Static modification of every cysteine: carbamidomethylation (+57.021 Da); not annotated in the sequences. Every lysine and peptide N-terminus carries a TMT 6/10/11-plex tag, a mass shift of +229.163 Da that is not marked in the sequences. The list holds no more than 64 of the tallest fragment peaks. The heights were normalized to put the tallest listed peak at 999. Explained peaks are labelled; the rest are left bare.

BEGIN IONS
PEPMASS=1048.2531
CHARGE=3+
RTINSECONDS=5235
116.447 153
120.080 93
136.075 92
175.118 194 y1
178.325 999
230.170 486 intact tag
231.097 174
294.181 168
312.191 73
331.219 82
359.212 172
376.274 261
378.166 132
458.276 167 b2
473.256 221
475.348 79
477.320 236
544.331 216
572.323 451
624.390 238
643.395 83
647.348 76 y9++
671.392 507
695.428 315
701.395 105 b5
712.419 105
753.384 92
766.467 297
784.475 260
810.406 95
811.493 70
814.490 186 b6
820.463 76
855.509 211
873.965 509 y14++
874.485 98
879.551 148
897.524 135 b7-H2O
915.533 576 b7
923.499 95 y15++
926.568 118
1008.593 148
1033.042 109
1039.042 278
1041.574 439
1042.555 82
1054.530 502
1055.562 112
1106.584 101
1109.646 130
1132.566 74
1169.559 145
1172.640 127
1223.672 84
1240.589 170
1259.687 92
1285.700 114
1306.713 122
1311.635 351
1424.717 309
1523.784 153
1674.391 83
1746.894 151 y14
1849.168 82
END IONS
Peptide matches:
1) VEVGSITPLTAVPGLGEMGKEETLTR | 90%
Elemental formula: C132[13C]8H238N32[15N]2O44S; Monoisotopic mass: 3141.7361 Da; Bonds covered: 8 of 25; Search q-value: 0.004; Species: Homo sapiens

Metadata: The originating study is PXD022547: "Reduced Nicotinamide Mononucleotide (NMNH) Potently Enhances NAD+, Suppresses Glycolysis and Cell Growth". The sample was obtained from Homo sapiens. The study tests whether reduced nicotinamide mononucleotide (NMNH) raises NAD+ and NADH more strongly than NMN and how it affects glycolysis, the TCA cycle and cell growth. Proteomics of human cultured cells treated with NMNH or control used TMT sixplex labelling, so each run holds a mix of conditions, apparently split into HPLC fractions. Digested with trypsin. Instrument = Orbitrap Fusion Lumos; fragmentation = HCD.